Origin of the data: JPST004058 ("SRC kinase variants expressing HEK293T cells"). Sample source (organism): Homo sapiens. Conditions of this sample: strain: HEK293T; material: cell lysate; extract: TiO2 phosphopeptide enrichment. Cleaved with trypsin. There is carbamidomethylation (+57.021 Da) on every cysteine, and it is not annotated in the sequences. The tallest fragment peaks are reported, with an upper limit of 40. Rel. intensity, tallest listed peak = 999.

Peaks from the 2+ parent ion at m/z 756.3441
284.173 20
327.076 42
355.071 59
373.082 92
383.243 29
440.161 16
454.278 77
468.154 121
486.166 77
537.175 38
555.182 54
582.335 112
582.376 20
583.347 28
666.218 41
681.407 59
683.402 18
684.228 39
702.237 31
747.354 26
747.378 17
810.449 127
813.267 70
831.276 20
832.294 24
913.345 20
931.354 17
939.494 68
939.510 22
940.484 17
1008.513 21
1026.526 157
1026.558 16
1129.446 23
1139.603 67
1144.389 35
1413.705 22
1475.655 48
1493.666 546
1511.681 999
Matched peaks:
ion	m/z
y2	284.17
y3	383.24
y4	454.28
y5	582.34
y6	681.41
y7	810.45
y8	939.49
y9	1026.53
y10	1139.60
b2	373.08
b3	486.17
b5	702.24
b6	831.28
b9	1129.45
y9-H2O	1008.51
b2-H2O	355.07
b3-H2O	468.15
b4-H2O	555.18
b5-H2O	684.23
b6-H2O	813.27
precursor	1511.68
Top candidate: EY(ph)LSEEVQAVHK
Confidence in the match: 0.99
PTMs: phosphorylation on Y2
Formula: C63H99N16O25P
Calculated monoisotopic mass: 1510.6705 Da
Mass error: +2.1 ppm
Bonds covered: 9 of 11
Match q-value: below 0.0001
From protein: Ubiquitin carboxyl-terminal hydrolase 39 (USP39, Q53GS9)
Observed mass: 1510.674 Da
Order not fixed by the main ion series: E1-Y2, H11-K12